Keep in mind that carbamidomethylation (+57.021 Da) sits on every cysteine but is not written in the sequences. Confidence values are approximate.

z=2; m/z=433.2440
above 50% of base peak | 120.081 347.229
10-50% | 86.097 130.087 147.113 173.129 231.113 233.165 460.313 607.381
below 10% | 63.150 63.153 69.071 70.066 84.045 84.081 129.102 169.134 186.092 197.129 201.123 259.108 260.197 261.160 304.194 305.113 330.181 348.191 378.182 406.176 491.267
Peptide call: (pyro)-QFFISIK
Match probability: 99%
PTMs: cyclisation to pyroglutamate on the N-terminus; Matched intensity: 97%; Backbone bonds with an ion: 5 of 6; From protein: GH18 domain-containing protein (PSYICH_LOCUS14918, A0A9P0D5I4); Protein positions: 200-206; Taxon: Psylliodes chrysocephalus; Neutral mass: 864.473 Da
Peak annotations: 84.045 a1; 84.081 immonium K-NH3; 86.097 immonium L/I; 120.081 immonium F; 129.102 y1-H2O; 130.087 y1-NH3; 147.113 y1; 173.129 internal-IS-CO; 201.123 internal-IS; 231.113 a2; 233.165 internal-FI-CO; 259.108 b2; 260.197 y2; 261.160 internal-FI; 304.194 y5²⁺; 330.181 internal-FIS-H2O; 347.229 y3; 348.191 internal-FIS; 378.182 a3; 406.176 b3; 460.313 y4; 607.381 y5

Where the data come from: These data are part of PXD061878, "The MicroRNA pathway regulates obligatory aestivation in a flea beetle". The sample material stems from Psylliodes chrysocephalus. Experimental condition: material: whole body, adult females (pool of 4). The peptides result from digestion with trypsin. Which instrument and fragmentation? Q Exactive and HCD.